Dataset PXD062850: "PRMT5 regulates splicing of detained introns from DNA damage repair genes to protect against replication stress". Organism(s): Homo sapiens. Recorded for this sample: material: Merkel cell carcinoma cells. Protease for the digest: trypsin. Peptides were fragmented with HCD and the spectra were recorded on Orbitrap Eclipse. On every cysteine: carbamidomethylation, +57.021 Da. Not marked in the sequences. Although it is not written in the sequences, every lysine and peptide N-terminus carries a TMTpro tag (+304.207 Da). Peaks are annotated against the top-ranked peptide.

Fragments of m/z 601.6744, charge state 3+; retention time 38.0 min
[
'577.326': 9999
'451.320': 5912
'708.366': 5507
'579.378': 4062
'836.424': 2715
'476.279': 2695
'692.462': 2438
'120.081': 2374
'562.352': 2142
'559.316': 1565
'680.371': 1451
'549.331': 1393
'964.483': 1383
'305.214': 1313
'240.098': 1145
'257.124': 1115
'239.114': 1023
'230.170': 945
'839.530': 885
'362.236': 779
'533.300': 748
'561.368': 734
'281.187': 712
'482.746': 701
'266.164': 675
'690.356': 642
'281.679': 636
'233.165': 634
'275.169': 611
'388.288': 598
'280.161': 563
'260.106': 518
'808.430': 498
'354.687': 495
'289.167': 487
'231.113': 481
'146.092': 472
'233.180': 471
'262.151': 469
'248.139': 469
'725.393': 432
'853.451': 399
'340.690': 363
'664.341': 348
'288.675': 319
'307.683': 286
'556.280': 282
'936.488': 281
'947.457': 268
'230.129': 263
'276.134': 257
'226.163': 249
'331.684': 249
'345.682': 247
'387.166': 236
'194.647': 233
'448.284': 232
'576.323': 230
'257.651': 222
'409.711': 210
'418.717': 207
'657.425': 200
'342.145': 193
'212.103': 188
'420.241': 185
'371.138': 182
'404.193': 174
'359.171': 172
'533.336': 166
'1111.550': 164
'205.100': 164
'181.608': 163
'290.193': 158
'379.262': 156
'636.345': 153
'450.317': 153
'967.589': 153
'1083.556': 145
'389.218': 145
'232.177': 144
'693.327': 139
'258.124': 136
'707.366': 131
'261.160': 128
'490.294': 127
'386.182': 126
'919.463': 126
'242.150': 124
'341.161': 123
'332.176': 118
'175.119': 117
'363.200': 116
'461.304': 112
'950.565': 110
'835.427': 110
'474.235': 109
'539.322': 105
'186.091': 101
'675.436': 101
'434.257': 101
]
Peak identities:
| m/z | ion |
|---|---|
| 451.320 | y1 +K |
| 226.163 | y1(2+) |
| 579.378 | y2 +Q |
| 290.193 | y2(2+) |
| 692.462 | y3 +L |
| 839.530 | y4 +F |
| 967.589 | y5 +Q |
| 362.236 | b1 +G |
| 476.279 | b2 +N |
| 577.326 | b3 +T |
| 708.366 | b4 +M |
| 836.424 | b5 +Q |
| 964.483 | b6 +Q |
| 1111.550 | b7 +F |
| 561.368 | y2-18 |
| 562.352 | y2-17 |
| 281.679 | y2-17(2+) |
| 675.436 | y3-17 |
| 950.565 | y5-17 |
| 559.316 | b3-18 |
| 690.356 | b4-18 |
| 947.457 | b6-17 |
| 448.284 | a2 |
| 549.331 | a3 |
| 680.371 | a4 |
| 808.430 | a5 |
| 936.488 | a6 |
| 1083.556 | a7 |
| 233.165 | int. FL-28 |
| 242.150 | int. LQ |
| 248.139 | int. QF-28 |
| 257.124 | int. QQ |
| 260.106 | int. MQ |
| 261.160 | int. FL |
| 276.134 | int. QF |
| 389.218 | int. QFL |
| 404.193 | int. QQF |
| 120.081 | Imm-F |
| 305.214 | cleaved tag |
Proposed sequence: GNTMQQFLQK - almost certain, 99%
Formula: C67[13C]14H133N17[15N]4O22S
Calculated monoisotopic mass: 1802.0006 Da
Share of listed intensity explained: 74%
Backbone bonds with an ion: 9 of 9
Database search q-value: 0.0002
Protein match: Protein FAM50A (FAM50A, Q14320)
Species: Homo sapiens
Precursor neutral mass: 1802.001 Da